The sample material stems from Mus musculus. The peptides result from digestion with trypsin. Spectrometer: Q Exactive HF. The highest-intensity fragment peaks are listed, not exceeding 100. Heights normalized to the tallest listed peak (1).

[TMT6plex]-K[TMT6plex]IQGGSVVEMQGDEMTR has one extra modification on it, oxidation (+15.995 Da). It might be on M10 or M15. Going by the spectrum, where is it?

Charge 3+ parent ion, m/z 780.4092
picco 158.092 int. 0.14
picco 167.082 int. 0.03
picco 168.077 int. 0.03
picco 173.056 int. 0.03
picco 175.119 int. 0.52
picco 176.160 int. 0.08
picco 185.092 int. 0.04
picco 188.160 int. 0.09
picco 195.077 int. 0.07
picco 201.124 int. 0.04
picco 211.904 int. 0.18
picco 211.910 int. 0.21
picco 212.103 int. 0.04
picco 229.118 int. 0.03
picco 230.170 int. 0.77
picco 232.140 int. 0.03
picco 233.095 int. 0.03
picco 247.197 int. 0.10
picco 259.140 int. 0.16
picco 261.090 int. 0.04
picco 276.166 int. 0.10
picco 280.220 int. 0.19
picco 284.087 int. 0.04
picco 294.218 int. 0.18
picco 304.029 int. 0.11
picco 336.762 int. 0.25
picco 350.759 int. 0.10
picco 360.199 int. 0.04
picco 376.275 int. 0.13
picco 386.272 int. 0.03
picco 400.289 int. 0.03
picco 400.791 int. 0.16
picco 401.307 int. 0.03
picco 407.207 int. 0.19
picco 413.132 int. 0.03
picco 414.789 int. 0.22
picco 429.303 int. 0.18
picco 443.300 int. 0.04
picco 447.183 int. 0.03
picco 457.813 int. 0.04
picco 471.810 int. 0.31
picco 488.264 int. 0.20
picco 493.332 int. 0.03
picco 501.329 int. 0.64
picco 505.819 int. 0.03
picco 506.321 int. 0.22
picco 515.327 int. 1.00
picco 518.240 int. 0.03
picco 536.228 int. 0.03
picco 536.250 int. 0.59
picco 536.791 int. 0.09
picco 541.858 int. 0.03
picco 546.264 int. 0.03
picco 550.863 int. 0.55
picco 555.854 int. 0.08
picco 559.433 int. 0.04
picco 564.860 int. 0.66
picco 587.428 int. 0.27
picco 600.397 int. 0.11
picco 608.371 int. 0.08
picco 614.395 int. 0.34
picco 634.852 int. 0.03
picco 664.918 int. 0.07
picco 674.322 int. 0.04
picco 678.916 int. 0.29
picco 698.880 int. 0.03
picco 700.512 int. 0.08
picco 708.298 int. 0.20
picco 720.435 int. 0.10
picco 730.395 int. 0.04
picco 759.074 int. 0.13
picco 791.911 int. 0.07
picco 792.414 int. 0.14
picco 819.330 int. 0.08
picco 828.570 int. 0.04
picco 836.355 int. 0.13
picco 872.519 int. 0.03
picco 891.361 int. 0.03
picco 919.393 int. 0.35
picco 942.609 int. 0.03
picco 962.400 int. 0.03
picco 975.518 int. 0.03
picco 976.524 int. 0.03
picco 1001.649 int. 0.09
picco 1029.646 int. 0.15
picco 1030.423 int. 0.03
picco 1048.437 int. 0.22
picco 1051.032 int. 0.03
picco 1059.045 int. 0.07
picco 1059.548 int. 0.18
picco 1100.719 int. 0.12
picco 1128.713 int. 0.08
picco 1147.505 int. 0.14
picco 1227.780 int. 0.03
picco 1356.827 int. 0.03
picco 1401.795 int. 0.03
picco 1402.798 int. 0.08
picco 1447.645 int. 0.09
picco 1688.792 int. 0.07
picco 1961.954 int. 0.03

y3 at 407.207, y4 at 536.250 and y6 at 708.298 can be explained by M10 but not by M15. The modification is located at M10, i.e. [TMT6plex]-K[TMT6plex]IQGGSVVEM[Oxidation]QGDEMTR.

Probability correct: 99%
Matched peaks: {"175.119": "y1", "276.166": "y2", "407.207": "y3", "536.250": "y4", "708.298": "y6", "836.355": "y7", "587.428": "b1", "294.218": "b1++", "700.512": "b2", "350.759": "b2++", "828.570": "b3", "414.789": "b3++", "443.300": "b4++", "942.609": "b5", "471.810": "b5++", "1029.646": "b6", "515.327": "b6++", "1128.713": "b7", "564.860": "b7++", "1227.780": "b8", "614.395": "b8++", "1356.827": "b9", "678.916": "b9++", "158.092": "y1-NH3", "259.140": "y2-NH3", "518.240": "y4-H2O", "819.330": "y7-NH3", "919.393": "y8-CH4SO", "1048.437": "y9-CH4SO", "1147.505": "y10-CH4SO", "1447.645": "y14-CH4SO", "1688.792": "y16-CH4SO", "506.321": "b6-H2O++", "555.854": "b7-H2O++", "559.433": "a1", "1001.649": "a6", "1100.719": "a7", "759.074": "precursor-CH4SO+++", "173.056": "internal GD", "201.124": "internal VE-CO", "229.118": "internal VE", "233.095": "internal MT", "261.090": "internal EM", "230.170": "intact tag"}